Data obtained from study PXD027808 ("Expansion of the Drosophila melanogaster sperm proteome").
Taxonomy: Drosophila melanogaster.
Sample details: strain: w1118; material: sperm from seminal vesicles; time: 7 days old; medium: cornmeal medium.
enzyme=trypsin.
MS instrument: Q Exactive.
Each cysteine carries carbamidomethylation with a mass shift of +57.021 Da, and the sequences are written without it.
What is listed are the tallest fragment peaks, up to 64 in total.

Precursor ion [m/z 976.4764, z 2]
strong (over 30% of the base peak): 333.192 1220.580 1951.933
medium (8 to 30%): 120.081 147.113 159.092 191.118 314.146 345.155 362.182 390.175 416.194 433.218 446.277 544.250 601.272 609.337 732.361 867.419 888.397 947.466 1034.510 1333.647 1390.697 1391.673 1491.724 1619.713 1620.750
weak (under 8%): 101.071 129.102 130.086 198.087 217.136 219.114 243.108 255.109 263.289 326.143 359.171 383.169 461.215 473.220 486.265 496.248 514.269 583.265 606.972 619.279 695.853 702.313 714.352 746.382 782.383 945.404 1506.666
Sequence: AFGGGATGIWSNSHYIWK (prob. 0.99)
Mods: none
Precursor mass error: +0.3 ppm
Matched intensity: 79%
Bonds covered: 12 of 17
From protein: Cytosol aminopeptidase (S-Lap7, Q500X4)
Location: 404-421
Species: Drosophila melanogaster
Measured neutral mass: 1950.938 Da
Order not shown by the fragments: A1-F2, N12-H14
Annotated peaks: 1951.933 [prec]; 1220.580 [y9]; 333.192 [y2]; 1034.510 [y8]; 1390.697 [y11]; 1491.724 [y12]; 867.419 [y16^2+]; 120.081 [immonium F]; 191.118 [a2]; 732.361 [b9]; 433.218 [a6]; 601.272 [b8-H2O]; 446.277 [y3]; 544.250 [b7-H2O]; 147.113 [y1]; 609.337 [y4]; 390.175 [b5]; 159.092 [immonium W]; 1333.647 [y10]; 947.466 [y7]; 362.182 [a5]; 243.108 [int(GGGA)]; 746.382 [y12^2+]; 619.279 [b8]; 714.352 [b9-H2O]; 1506.666 [b15]; 129.102 [y1-H2O]; 219.114 [b2]; 461.215 [b6]; 695.853 [y11^2+]; 130.086 [y1-NH3]